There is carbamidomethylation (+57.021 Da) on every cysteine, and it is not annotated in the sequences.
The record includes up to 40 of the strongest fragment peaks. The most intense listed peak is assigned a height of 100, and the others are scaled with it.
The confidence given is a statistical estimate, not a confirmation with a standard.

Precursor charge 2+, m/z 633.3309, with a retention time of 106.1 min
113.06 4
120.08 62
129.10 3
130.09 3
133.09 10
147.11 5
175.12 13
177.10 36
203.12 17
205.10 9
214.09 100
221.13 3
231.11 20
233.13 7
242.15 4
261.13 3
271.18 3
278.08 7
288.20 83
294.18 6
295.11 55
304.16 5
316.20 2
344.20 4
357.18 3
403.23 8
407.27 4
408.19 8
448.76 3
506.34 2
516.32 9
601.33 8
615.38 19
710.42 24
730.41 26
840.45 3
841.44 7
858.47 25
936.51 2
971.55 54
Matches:
  FM[+15.9949]LQDVIDLR, 0.50
  FM[+15.9949]LQDVLDLR, 0.50
Observed mass: 1264.647 Da
Assignments under the best match: 175.12 y1, 288.20 y2, 403.23 y3, 516.32 y4, 615.38 y5, 730.41 y6, 858.47 y7, 971.55 y8, 295.11 b2, 408.19 b3, 271.18 y2-NH3, 840.45 y7-H2O, 841.44 y7-NH3, 231.11 b2-CH4SO, 344.20 b3-CH4SO, 601.33 precursor-CH4SO++, 233.13 internal M[+15.9949]L-CO, 242.15 internal LQ, 261.13 internal M[+15.9949]L, 357.18 internal LQD, 120.08 immonium F

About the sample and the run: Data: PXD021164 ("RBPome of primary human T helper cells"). Organism: Homo sapiens. Recorded for this sample: material: CD4+ T helper cells (TH0 culture); treatment: UV crosslinking; extract: oligo-dT RNA interactome capture eluate, RNase treated. For digestion, trypsin was used. MS2 spectra: HCD, acquired on Q Exactive HF.